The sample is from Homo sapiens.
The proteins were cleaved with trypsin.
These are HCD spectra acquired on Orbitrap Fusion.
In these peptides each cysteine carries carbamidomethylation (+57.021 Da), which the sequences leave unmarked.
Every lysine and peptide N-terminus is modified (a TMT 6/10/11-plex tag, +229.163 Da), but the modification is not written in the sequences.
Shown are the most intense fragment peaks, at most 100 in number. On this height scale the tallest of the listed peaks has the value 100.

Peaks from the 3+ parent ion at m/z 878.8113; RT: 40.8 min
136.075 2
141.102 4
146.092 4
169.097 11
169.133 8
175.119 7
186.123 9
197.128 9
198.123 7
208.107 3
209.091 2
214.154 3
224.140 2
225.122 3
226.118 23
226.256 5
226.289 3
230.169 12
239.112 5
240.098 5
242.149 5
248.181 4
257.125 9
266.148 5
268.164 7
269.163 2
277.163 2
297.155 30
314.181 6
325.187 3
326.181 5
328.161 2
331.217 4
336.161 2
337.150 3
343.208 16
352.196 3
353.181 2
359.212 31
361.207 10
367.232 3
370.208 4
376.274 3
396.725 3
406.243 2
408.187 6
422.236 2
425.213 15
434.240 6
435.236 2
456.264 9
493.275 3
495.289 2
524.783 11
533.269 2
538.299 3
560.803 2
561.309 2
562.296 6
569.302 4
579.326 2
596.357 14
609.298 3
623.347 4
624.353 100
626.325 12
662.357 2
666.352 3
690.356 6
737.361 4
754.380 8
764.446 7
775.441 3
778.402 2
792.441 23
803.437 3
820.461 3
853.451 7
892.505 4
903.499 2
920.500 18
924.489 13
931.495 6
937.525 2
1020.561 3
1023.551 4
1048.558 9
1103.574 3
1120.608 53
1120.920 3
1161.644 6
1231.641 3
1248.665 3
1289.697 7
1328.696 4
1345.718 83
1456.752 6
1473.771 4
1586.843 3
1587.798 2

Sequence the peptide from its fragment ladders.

Precursor at m/z 878.8113 and 3+, hence neutral mass 2633.412 Da.

We read the y series from the C-terminus, starting from water plus a proton (19.018):
y1 175.119: +156.101 = R
y3 343.208: +168.089 = possibly A + P
y5 569.302: +226.094 = possibly E + P
y6 626.325: +57.023 = G
y7 754.380: +128.055 = Q
y8 853.451: +99.071 = V
y9 924.489: +71.038 = A
y10 1023.551: +99.062 = V
y11 1120.608: +97.057 = P
y12 1248.665: +128.057 = Q
y13 1345.718: +97.053 = P
y14 1473.771: +128.053 = Q
From the last y ion to the intact peptide (MH+): 1160.65 = a gap (residues unknown)

The b ions, taken from the N-terminus, build up from a proton (1.007):
b1 359.212: +358.205 = E with the terminal +229.16
b2 456.264: +97.052 = P
b4 624.353: +168.089 = possibly A + P
b6 792.441: +168.088 = possibly A + P
b7 920.500: +128.059 = Q
b8 1048.558: +128.058 = Q
b9 1161.644: +113.086 = L/I
b10 1289.697: +128.053 = Q

Putting the steps together: EP[gap 168.089][gap 168.088]QQLQPQPVAVQG[gap 226.094][gap 168.089]R. This is not a full sequence. Leu and Ile weigh the same, so both are written L.

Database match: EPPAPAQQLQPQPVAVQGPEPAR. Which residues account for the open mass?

168.089 = PA (calculated 168.090)
168.088 = PA (calculated 168.090)
226.094 = PE (calculated 226.095)
168.089 = PA (calculated 168.090)
Peptide mass: 2633.413 Da (calculated).

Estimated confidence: firm
Fragment annotation: 141.102 int(PA-CO); 169.097 int(PA); 169.133 int(PV-CO); 175.119 y1; 197.128 int(PV); 198.123 int(QP-CO); 214.154 int(QL-CO); 226.118 int(QP); 230.169 intact tag; 242.149 int(QL); 257.125 int(QQ); 266.148 int(PPA); 268.164 int(PVA); 297.155 int(PAQ); 325.187 int(QPV); 326.181 y3-NH3; 328.161 int(AQQ); 331.217 a1; 343.208 y3; 359.212 b1; 367.232 int(PVAV); 370.208 int(QQL); 422.236 int(PQPV); 425.213 int(PAQQ); 434.240 int(PPAPA); 456.264 b2; 493.275 int(PQPVA); 495.289 int(PVAVQ); 538.299 int(PAQQL); 560.803 y11++; 561.309 y11++ M+1; 562.296 int(PPAPAQ); 569.302 y5; 596.357 a4; 609.298 y6-NH3; 624.353 b4; 626.325 y6; 666.352 int(PAQQLQ); 737.361 y7-NH3; 754.380 y7; 764.446 a6; 792.441 b6; 853.451 y8; 892.505 a7; 920.500 b7; 924.489 y9; 1020.561 a8; 1023.551 y10; 1048.558 b8; 1103.574 y11-NH3; 1120.608 y11; 1161.644 b9; 1231.641 y12-NH3; 1248.665 y12; 1289.697 b10; 1328.696 y13-NH3; 1345.718 y13; 1456.752 y14-NH3; 1473.771 y14